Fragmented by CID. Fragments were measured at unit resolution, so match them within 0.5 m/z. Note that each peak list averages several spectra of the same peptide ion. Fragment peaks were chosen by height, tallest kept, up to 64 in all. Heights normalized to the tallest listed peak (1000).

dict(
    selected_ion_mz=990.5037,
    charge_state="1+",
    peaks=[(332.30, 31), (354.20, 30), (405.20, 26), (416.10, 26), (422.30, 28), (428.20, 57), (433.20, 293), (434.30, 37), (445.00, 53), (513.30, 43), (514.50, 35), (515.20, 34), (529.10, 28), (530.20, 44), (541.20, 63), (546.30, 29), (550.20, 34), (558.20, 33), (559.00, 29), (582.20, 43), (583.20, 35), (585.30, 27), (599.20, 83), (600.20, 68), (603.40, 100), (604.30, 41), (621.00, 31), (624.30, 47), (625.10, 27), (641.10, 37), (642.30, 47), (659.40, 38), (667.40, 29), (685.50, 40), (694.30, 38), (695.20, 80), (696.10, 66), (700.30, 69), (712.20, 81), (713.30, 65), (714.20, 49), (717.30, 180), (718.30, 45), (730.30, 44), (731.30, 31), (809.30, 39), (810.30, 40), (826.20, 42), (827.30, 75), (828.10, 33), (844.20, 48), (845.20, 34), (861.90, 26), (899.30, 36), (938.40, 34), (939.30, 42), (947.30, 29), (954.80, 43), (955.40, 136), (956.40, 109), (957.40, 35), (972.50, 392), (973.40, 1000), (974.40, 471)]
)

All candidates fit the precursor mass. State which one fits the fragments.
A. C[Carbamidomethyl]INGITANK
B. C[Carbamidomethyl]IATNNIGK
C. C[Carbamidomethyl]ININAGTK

Option: A; peptide: C[Carbamidomethyl]INGITANK.

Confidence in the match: 0.99
Peak labels: 973.40 precursor-NH3, 972.50 precursor-H2O, 433.20 y4, 717.30 y7, 603.40 y6, 712.20 b7-H2O, 718.30 y7 13C, 604.30 y6 13C, 434.30 y4 13C